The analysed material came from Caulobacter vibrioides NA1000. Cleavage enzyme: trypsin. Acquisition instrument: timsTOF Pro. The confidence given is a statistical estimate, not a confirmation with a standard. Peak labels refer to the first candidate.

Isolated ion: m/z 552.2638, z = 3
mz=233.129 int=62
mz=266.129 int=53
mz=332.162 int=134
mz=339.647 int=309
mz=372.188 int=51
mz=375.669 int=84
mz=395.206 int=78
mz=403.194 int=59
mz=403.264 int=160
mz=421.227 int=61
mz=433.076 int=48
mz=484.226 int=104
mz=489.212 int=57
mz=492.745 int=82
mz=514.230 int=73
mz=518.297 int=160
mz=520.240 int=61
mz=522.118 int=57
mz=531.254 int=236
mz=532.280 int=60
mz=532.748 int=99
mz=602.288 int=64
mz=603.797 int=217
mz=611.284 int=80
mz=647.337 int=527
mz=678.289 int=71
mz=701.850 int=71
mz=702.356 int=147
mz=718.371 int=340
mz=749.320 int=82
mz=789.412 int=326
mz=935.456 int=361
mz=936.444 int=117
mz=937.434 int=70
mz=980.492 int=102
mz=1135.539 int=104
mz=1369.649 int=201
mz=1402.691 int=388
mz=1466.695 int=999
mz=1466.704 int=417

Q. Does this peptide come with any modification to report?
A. Yes. On the peptide: oxidation on M8.

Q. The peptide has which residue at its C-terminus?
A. The residue is lysine (K).

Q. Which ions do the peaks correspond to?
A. y4 403.264; y5 518.297; y6 647.337; y7 718.371; y8 789.412; y8^2 395.206; y9 936.444; y10^2 532.748; y11 1135.539; y12^2 603.797; y13 1369.649; y14 1466.695; b5 520.240; y14-64 1402.691; int. PYA 332.162; int. DAGK 372.188; int. PYAAQ 531.254; int. PYAAQM[+15.9949] 678.289

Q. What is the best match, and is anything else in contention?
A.
* STPYAAQM[+15.9949]AAEDAGKK [confident]

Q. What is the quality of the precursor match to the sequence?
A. m/z (calc) = 552.2629; error = +1.7 ppm.